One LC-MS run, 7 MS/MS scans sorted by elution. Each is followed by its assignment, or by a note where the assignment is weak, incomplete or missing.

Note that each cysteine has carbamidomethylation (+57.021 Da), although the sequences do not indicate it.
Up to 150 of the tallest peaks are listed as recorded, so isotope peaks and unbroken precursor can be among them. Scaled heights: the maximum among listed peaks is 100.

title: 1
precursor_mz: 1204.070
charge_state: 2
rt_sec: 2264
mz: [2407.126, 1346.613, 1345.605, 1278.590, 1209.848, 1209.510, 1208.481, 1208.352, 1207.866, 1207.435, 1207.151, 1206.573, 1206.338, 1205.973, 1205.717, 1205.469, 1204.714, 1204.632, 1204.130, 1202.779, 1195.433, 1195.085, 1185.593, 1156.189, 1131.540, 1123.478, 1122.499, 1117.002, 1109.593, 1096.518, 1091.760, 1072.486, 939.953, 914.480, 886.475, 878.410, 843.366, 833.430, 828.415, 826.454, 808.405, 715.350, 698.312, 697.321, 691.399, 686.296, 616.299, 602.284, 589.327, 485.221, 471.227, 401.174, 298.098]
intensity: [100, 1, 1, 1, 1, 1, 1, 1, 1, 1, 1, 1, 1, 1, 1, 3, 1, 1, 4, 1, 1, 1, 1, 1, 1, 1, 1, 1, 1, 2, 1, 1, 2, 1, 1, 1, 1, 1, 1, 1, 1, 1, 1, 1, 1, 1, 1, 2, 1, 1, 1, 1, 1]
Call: NTNAQSVYIATDSESHTAEIQK (60%)
Ions assigned: b4 = 401.174 | b7-H2O = 697.321 | b7-NH3 = 698.312 | b7 = 715.350 | y7 = 826.454 | b8 = 878.410 | y17^2 = 939.953 | y20^2 = 1096.518 | b21-NH3^2 = 1122.499 | precursor-H2O^2 = 1195.085 | b12 = 1278.590 | y12 = 1345.605 | precursor = 2407.126

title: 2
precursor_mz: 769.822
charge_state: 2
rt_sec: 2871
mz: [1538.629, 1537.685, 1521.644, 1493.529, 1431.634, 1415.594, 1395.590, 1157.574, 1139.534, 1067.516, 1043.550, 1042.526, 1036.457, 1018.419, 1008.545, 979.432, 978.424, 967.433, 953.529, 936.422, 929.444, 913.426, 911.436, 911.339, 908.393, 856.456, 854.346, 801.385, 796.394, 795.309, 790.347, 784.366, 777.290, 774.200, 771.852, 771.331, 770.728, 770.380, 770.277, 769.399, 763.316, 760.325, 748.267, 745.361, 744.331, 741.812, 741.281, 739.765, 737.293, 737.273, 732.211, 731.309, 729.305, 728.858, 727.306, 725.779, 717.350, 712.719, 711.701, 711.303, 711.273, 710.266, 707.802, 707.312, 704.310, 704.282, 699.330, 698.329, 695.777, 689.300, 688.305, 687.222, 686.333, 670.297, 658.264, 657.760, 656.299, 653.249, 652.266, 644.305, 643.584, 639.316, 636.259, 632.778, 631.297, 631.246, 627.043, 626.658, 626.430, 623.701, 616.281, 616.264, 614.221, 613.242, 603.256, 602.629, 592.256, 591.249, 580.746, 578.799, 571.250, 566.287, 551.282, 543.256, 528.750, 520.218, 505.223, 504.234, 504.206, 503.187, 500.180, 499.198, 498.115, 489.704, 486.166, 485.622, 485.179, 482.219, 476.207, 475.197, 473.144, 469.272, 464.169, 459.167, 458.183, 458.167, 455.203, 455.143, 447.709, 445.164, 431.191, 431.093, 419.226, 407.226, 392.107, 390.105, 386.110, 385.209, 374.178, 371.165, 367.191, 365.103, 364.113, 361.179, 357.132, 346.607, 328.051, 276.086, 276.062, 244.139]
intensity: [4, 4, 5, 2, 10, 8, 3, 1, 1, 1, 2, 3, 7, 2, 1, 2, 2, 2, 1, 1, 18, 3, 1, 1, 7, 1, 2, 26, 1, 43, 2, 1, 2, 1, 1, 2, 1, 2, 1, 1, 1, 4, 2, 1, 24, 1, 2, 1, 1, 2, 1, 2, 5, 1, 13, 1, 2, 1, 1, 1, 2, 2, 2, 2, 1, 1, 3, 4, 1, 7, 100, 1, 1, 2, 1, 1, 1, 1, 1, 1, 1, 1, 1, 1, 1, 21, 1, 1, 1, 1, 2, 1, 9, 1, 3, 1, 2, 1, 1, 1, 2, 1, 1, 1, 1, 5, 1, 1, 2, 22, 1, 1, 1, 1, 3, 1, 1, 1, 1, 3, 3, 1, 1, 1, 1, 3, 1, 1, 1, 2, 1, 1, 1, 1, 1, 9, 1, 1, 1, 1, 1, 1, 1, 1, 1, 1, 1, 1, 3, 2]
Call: CDNLQIPSM(+15.99)ECR (90%)
Calculated monoisotopic mass: 1537.6323 Da
Ions assigned: b2 = 276.062 | internal SM(+15.99)E = 364.113 | b3 = 390.105 | internal NLQI = 469.272 | a4 = 475.197 | b4-H2O = 485.179 | b4-NH3 = 486.166 | b4 = 503.187 | a5 = 603.256 | b5-H2O = 613.242 | b5-NH3 = 614.221 | b5 = 631.246 | b6-NH3 = 727.306 | y6-CH4SO = 731.309 | b6 = 744.331 | y6-H2O = 777.290 | y6 = 795.309 | y7 = 908.393 | y8 = 1036.457 | precursor = 1538.629

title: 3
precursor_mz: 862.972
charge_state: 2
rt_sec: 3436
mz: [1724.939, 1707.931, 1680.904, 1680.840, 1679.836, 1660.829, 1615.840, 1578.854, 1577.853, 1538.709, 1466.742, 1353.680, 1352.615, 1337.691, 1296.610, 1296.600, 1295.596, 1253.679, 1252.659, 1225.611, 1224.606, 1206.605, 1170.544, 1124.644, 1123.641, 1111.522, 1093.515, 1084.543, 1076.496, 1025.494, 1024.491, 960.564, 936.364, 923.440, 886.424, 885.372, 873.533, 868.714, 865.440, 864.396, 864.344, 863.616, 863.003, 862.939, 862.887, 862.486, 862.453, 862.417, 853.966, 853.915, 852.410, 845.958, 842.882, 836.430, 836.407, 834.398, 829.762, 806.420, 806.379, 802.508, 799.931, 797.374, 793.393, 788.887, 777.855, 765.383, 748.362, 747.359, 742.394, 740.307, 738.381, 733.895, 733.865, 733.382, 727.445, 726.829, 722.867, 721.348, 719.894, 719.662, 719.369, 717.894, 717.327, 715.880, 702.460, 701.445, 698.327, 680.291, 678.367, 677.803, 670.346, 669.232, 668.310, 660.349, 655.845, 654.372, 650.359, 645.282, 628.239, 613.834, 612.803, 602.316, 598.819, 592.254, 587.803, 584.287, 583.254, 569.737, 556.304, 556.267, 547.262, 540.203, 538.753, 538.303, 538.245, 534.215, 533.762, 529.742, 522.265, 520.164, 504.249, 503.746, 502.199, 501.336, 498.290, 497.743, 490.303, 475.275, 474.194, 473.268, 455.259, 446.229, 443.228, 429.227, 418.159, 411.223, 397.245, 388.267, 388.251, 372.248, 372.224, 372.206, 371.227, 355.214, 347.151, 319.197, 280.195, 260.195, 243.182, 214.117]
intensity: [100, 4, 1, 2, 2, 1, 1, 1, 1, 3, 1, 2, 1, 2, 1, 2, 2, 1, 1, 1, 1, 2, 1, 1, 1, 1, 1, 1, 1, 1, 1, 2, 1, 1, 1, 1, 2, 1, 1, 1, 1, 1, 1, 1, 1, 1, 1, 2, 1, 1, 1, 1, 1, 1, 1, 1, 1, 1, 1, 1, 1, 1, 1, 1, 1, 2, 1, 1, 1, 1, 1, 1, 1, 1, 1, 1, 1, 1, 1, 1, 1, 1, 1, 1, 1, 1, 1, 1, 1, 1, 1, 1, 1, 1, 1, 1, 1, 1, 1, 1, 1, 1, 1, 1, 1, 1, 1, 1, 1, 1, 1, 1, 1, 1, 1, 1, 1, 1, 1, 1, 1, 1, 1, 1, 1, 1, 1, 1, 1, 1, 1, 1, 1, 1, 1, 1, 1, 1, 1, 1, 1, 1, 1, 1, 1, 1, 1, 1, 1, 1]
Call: KGSVTEYSATSILQIK (90%)
Calculated monoisotopic mass: 1723.9356 Da
Protein: Ig-like domain-containing protein (A0A8C2DK14)
Ions assigned: y2 = 260.195 | y3-NH3 = 371.227 | b4 = 372.224 | y3 = 388.251 | b5-H2O = 455.259 | b5 = 473.268 | y4 = 501.336 | b10-H2O^2 = 503.746 | b10-H2O^2 isotope = 504.249 | b11-H2O^2 = 547.262 | b11^2 = 556.267 | b6 = 602.316 | b12^2 = 612.803 | b13-H2O^2 = 660.349 | y6 = 701.445 | y13-H2O^2 = 717.894 | b14^2 = 733.382 | b7-H2O = 747.359 | b7-H2O isotope = 748.362 | b7 = 765.383 | y7 = 802.508 | b8-H2O = 834.398 | b8 = 852.410 | precursor-H2O^2 = 853.966 | y8 = 873.533 | b9 = 923.440 | y9 = 960.564 | b10 = 1024.491 | b10 isotope = 1025.494 | b11-H2O = 1093.515 | b11 = 1111.522 | y10 = 1123.641 | y10 isotope = 1124.644 | b12-H2O = 1206.605 | b12 = 1224.606 | b12 isotope = 1225.611 | y11 = 1252.659 | b13 = 1337.691 | precursor = 1724.939

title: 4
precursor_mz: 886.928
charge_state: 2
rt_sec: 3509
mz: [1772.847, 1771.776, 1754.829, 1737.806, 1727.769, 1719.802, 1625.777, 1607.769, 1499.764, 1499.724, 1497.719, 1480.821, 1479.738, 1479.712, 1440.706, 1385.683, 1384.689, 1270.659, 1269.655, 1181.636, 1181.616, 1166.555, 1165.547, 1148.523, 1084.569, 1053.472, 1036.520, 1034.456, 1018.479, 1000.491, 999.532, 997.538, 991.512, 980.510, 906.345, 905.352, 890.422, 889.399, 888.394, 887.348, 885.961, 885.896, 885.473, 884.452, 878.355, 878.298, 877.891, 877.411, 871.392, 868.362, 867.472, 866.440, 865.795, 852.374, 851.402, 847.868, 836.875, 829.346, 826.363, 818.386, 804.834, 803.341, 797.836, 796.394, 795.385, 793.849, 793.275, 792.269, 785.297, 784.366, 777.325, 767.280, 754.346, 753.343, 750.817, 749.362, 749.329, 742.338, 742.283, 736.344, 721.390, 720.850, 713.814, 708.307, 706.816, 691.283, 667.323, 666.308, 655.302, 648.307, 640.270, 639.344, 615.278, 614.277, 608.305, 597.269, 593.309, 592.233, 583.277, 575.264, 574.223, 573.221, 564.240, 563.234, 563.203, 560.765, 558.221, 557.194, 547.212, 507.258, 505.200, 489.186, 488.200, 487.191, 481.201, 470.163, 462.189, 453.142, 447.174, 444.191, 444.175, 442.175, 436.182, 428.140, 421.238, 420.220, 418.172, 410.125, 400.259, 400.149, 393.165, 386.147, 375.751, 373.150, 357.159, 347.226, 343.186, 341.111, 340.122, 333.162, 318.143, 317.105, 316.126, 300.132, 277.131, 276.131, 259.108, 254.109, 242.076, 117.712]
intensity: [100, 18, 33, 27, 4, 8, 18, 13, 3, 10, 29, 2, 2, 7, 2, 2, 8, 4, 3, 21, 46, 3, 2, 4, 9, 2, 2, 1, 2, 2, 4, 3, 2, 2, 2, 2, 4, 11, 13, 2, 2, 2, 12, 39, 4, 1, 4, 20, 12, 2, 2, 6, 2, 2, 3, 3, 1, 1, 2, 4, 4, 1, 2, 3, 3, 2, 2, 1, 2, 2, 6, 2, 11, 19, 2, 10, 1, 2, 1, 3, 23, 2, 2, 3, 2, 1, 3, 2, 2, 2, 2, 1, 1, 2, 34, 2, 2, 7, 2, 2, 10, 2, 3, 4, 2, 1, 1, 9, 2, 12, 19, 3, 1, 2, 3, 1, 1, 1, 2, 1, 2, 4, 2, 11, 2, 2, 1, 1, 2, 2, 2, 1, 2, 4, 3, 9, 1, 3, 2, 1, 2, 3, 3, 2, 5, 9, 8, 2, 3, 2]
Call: FQGGDSPSIYITCTVK (99%)
Calculated monoisotopic mass: 1771.8451 Da
Ions assigned: b2-NH3 = 259.108 | b2 = 276.131 | b3-NH3 = 316.126 | internal GGDS = 317.105 | y3 = 347.226 | b4-NH3 = 373.150 | b5-H2O = 487.191 | b5 = 505.200 | y4 = 507.258 | a6 = 564.240 | b6-H2O = 574.223 | b6 = 592.233 | y5 = 608.305 | y13^2 = 720.850 | y6 = 721.390 | y14^2 = 749.362 | y7-H2O = 866.440 | b9-H2O = 871.392 | y7 = 884.452 | y8-NH3 = 980.510 | y8 = 997.538 | b10-H2O = 1034.456 | y9 = 1084.569 | b11-NH3 = 1148.523 | b11 = 1165.547 | y10 = 1181.616 | y13 = 1440.706 | y14-H2O = 1479.712 | y14 = 1497.719 | y15-H2O = 1607.769 | y15 = 1625.777 | precursor = 1772.847

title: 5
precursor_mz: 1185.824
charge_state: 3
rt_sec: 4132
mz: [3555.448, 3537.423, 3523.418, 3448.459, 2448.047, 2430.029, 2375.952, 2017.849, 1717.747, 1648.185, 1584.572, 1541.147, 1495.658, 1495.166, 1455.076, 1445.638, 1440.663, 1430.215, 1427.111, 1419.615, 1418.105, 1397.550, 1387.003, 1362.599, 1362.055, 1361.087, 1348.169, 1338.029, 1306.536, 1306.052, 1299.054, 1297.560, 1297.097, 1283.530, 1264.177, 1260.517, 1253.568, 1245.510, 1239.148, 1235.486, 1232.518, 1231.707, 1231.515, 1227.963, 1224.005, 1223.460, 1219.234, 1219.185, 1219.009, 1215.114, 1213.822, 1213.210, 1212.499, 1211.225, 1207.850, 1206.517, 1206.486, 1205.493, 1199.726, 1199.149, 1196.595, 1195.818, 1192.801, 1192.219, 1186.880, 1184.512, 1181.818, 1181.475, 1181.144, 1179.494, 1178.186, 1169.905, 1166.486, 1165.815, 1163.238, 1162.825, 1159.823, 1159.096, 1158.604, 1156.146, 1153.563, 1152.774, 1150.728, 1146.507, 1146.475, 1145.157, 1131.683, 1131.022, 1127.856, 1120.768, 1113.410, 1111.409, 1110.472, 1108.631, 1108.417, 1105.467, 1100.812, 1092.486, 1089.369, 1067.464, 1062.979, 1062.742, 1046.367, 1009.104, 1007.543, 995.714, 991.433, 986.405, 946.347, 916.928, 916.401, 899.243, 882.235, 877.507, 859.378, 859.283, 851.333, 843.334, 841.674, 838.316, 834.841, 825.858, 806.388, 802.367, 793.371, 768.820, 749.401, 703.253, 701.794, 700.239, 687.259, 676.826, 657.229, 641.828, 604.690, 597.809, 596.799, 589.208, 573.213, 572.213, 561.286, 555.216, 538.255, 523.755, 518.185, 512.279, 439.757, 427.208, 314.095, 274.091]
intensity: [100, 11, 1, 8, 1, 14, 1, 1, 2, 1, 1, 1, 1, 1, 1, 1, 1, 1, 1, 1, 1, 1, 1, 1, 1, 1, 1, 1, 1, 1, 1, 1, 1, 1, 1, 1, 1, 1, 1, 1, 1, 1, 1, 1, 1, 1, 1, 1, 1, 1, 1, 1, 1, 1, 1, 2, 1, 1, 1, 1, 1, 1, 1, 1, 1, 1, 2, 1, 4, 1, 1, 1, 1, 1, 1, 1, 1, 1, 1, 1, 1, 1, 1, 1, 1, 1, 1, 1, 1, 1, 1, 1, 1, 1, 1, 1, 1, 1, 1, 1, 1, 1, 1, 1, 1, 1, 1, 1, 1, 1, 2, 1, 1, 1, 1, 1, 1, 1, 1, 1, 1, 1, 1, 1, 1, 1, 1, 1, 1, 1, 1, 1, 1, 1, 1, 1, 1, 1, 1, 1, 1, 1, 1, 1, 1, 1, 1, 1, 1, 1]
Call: ENCLGM(+15.99)NQYPSNNWNDYSCADEKPFVCVK (60%)
Ions assigned: y9^2 = 561.286 | y10^2 = 596.799 | y11^2 = 676.826 | b6-H2O = 703.253 | y6 = 749.401 | y13-NH3^2 = 793.371 | y14^2 = 859.378 | y7 = 877.507 | y15^2 = 916.401 | b8-NH3 = 946.347 | b9-H2O = 1108.417 | b10-H2O = 1205.493 | y20-H2O^2 = 1206.517 | b10 = 1223.460 | y22^2 = 1361.087 | y23^2 = 1418.105 | y27-NH3^2 = 1648.185 | y14 = 1717.747 | y16 = 2017.849 | y20 = 2430.029

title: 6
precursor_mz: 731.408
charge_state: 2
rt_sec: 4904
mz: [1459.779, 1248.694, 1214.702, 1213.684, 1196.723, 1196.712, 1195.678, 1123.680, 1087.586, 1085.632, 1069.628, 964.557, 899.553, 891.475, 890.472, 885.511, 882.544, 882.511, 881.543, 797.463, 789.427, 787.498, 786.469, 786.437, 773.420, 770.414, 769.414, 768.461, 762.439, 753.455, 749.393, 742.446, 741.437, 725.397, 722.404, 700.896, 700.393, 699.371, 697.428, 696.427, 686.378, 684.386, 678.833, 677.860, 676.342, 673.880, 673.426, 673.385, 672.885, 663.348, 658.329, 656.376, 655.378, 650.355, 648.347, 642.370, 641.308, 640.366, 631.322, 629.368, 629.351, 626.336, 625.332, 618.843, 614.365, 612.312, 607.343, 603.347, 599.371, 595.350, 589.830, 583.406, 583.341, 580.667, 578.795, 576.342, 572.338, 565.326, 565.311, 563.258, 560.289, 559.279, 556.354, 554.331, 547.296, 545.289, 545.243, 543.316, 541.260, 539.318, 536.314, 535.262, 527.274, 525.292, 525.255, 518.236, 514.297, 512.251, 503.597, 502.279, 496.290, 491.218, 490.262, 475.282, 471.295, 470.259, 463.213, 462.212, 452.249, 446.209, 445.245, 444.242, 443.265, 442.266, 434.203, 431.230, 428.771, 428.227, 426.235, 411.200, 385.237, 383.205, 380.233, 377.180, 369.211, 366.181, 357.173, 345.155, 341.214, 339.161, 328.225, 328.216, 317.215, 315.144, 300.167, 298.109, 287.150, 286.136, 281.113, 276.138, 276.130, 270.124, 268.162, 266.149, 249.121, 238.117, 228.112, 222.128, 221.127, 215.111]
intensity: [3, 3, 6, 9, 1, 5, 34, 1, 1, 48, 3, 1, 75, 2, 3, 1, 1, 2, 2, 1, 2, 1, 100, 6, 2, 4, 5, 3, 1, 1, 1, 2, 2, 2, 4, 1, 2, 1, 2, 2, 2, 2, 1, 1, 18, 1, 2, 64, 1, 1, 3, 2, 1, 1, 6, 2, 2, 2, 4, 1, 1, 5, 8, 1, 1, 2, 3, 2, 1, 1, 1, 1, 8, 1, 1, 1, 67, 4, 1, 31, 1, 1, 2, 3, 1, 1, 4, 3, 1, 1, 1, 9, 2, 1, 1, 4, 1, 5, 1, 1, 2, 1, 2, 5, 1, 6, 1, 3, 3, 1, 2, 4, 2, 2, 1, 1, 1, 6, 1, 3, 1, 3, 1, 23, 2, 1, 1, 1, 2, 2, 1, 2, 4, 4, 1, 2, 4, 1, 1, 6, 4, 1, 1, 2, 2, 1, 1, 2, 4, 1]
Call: TFQWIITPSALGK (99%)
Calculated monoisotopic mass: 1460.8028 Da
Ions assigned: a2 = 221.127 | b2 = 249.121 | internal FQ = 276.130 | internal TPS = 286.136 | internal QW-CO = 287.150 | internal WI = 300.167 | internal QW = 315.144 | y3 = 317.215 | internal TPSA = 357.173 | internal PSAL = 369.211 | b3 = 377.180 | internal PSALG = 426.235 | internal QWI = 428.227 | internal FQW = 462.212 | internal FQW isotope = 463.213 | y5 = 475.282 | internal WIIT = 514.297 | a4 = 535.262 | y10^2 = 543.316 | b4-H2O = 545.243 | y6-H2O = 554.331 | b4 = 563.258 | y6 = 572.338 | y11^2 = 607.343 | a5 = 648.347 | y7-H2O = 655.378 | b5-H2O = 658.329 | y7 = 673.385 | b5 = 676.342 | precursor-H2O^2 = 722.404 | y8-H2O = 768.461 | y8 = 786.469 | b6 = 789.427 | y9-H2O = 881.543 | y9-H2O isotope = 882.544 | b7 = 890.472 | b7 isotope = 891.475 | y9 = 899.553 | y10 = 1085.632 | y11-H2O = 1195.678 | y11 = 1213.684

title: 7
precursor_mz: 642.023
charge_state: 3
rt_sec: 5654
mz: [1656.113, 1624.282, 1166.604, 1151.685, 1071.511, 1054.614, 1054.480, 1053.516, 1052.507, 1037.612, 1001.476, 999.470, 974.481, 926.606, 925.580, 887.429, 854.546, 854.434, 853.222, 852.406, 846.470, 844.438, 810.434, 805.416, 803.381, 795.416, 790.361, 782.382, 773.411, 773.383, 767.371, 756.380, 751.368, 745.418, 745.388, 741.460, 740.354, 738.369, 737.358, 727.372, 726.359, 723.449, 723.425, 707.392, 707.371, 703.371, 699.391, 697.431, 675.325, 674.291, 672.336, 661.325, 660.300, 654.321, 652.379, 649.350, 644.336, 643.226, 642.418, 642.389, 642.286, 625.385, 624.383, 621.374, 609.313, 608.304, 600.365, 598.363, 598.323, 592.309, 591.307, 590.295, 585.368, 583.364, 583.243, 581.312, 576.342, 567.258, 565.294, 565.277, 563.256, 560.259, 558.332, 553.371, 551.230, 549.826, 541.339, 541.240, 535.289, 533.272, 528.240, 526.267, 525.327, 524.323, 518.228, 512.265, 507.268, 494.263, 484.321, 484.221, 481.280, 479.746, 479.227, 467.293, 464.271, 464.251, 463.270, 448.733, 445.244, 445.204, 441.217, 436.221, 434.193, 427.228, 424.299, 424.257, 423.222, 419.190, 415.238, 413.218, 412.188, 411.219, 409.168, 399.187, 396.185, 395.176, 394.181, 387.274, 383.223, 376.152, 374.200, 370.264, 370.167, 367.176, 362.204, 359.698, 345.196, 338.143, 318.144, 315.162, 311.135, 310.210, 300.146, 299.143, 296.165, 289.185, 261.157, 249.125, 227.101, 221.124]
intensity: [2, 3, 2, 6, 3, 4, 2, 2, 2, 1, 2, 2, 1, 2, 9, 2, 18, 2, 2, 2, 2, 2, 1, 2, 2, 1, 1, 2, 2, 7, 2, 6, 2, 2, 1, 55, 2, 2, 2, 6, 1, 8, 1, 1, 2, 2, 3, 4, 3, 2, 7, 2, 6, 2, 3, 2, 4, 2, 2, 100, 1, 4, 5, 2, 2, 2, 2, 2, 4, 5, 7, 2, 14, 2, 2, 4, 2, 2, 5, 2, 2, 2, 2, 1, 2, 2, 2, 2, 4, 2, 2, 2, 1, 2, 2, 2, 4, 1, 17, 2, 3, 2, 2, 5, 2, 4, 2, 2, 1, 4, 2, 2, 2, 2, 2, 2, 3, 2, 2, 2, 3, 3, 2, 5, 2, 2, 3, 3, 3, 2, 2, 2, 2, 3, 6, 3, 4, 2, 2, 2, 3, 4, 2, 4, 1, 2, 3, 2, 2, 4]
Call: FTLFYTPEALVGTPIVR (99%)
Calculated monoisotopic mass: 1923.0506 Da
Ions assigned: a2 = 221.124 | internal PE = 227.101 | b2 = 249.125 | internal LF = 261.157 | internal PIV = 310.210 | internal FY = 311.135 | b3 = 362.204 | y3 = 387.274 | internal TPEA = 399.187 | internal PEAL = 411.219 | internal FYT = 412.188 | y4-NH3 = 467.293 | y4 = 484.321 | y11^2 = 576.342 | y5 = 585.368 | y6-H2O = 624.383 | y6-H2O isotope = 625.385 | b5-H2O = 654.321 | b5 = 672.336 | y13-H2O^2 = 699.391 | y7-H2O = 723.449 | y7 = 741.460 | a6 = 745.388 | b6 = 773.383 | y14-NH3^2 = 773.411 | y8 = 854.546 | y9 = 925.580 | b8 = 999.470 | b9-H2O = 1052.507 | b9-H2O isotope = 1053.516 | y10 = 1054.614 | y11 = 1151.685

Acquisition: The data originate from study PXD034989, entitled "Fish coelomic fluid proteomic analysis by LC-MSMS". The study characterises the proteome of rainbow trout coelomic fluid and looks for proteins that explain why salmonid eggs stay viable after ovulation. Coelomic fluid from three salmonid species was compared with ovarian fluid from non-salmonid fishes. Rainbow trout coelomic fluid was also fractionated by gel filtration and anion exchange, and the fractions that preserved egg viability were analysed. Proteins were proteolysed with trypsin. For these measurements the instrument was timsTOF Pro.